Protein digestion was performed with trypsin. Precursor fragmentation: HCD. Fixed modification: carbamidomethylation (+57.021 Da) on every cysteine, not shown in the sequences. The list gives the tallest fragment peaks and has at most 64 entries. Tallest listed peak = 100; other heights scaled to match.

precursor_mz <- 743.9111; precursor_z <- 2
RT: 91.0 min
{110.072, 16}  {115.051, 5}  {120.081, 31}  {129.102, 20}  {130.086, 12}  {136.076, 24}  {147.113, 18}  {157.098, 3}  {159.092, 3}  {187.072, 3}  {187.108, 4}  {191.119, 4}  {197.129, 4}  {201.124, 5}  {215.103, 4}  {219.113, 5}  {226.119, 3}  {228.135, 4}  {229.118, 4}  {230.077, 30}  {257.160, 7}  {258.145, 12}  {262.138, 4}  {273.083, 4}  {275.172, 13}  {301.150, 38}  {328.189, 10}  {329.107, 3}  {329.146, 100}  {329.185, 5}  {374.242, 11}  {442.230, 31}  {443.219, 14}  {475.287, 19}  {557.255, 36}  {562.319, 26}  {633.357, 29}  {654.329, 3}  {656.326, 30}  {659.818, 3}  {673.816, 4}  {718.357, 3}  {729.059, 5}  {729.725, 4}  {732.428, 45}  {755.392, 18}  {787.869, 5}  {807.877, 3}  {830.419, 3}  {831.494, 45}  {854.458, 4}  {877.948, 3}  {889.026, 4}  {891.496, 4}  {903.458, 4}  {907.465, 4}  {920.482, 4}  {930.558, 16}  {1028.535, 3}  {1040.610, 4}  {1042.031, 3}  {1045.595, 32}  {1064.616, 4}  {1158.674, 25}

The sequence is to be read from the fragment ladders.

The neutral mass calculated from the precursor m/z 743.9111 and charge 2+ is 1485.808 Da.

y ions in order from the C-terminus, measured from water plus a proton (19.018):
y1 147.113: +128.095 = K
y2 275.172: +128.059 = Q
y3 374.242: +99.070 = V
y4 475.287: +101.045 = T
y5 562.319: +87.032 = S
y6 633.357: +71.038 = A
y7 732.428: +99.071 = V
y8 831.494: +99.066 = V
y9 930.558: +99.064 = V
y10 1045.595: +115.037 = D
y11 1158.674: +113.079 = L/I
Beyond the last y ion, up to the whole peptide (MH+): 328.14 = an unread stretch

b series, reading in from the N-terminus, initial value a proton (1.007):
b? 115.051: +114.044 = perhaps N, or G + G
b? 230.077: +115.026 = D
b? 329.146: +99.069 = V
b? 442.230: +113.084 = L/I
b? 557.255: +115.025 = D
b? 656.326: +99.071 = V
b? 755.392: +99.066 = V
b? 854.458: +99.066 = V

What the steps support is [114.044 Da]DVLDVVVASTVQK; they leave the rest open. L is written for L/I.

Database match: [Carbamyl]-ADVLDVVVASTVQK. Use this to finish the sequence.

114.044 = [Carbamyl]-A (calculated 114.043)
The whole peptide comes to 1485.804 Da, against 1485.808 measured.

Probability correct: 0.99
Labelled peaks:
115.051  b1
129.102  y1-18
130.086  y1-17
147.113  y1
187.108  int DV-28
201.124  int TV
215.103  int DV
228.135  int VQ
229.118  int LD
230.077  b2
257.160  y2-18
258.145  y2-17
275.172  y2
301.150  a3
328.189  int DVL
329.146  b3
329.185  int TVQ
374.242  y3
442.230  b4
475.287  y4
557.255  b5
562.319  y5
633.357  y6
656.326  b6
732.428  y7
755.392  b7
831.494  y8
854.458  b8
930.558  y9
1045.595  y10
1158.674  y11